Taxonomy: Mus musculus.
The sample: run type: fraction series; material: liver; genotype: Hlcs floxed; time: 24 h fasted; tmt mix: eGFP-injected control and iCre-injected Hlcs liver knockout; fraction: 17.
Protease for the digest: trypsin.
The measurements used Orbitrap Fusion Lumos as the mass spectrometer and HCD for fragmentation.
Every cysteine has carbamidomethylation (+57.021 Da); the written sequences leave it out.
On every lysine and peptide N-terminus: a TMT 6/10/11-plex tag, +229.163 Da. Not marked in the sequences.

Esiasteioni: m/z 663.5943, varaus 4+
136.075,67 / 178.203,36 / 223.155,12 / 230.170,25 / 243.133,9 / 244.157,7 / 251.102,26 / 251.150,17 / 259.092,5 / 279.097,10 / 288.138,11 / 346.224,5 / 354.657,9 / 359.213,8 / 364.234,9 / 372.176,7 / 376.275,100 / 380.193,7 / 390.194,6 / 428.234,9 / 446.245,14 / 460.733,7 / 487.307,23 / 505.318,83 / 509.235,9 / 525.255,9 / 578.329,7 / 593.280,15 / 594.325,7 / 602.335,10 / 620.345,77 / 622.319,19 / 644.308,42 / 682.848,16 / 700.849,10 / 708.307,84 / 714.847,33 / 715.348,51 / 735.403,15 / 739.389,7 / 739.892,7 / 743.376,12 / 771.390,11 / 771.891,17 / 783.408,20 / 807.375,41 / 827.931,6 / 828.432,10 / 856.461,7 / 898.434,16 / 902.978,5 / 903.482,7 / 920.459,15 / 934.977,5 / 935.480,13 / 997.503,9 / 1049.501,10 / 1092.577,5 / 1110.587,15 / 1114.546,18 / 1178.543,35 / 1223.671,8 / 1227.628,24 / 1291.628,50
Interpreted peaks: 376.28 [y1] | 708.31 [b4] | 505.32 [y2] | 620.35 [y3] | 136.08 [imm Y] | 715.35 [b10 2+ 13C] | 1291.63 [b9] | 644.31 [b4-CH4SO] | 807.38 [b5] | 1178.54 [b8] | 714.85 [b10 2+] | 251.10 [int. DY-CO] | 230.17 [tag ion] | 1227.63 [b9-CH4SO] | 487.31 [y2-H2O] | 783.41 [y4] | 1114.55 [b8-CH4SO] | 771.89 [b11 2+ 13C] | 251.15 [int. LH] | 898.43 [y5] | 1110.59 [y7] | 593.28 [b3] | 920.46 [b6] | 446.25 [b2] | 223.16 [int. LH-CO] | 743.38 [b5-CH4SO] | 771.39 [b11 2+] | 279.10 [int. DY] | 602.34 [y3-H2O] | 1049.50 [b7] | 828.43 [b12 2+ 13C] | 428.23 [b2-H2O] | 243.13 [int. LE] | 364.23 [int. LHI] | 509.24 [int. EELH] | 997.50 [y6] | 359.21 [b1] | 1223.67 [y8] | 856.46 [b6-CH4SO] | 372.18 [int. LEE] | 380.19 [int. ELH] | 244.16 [y2-H2O 2+] | 827.93 [b12 2+] | 934.98 [b14 2+] | 259.09 [int. EE] | 1092.58 [y7-H2O]
First choice: ESM(+15.99)DVLEELHILVDYDEK - 99%
Modifications: oxidation on M3; Explained intensity: 85%; Bonds covered: 17 of 17; From protein: 4-hydroxyphenylpyruvate dioxygenase (Hpd, P49429); Location: 312-329; Taxon: Mus musculus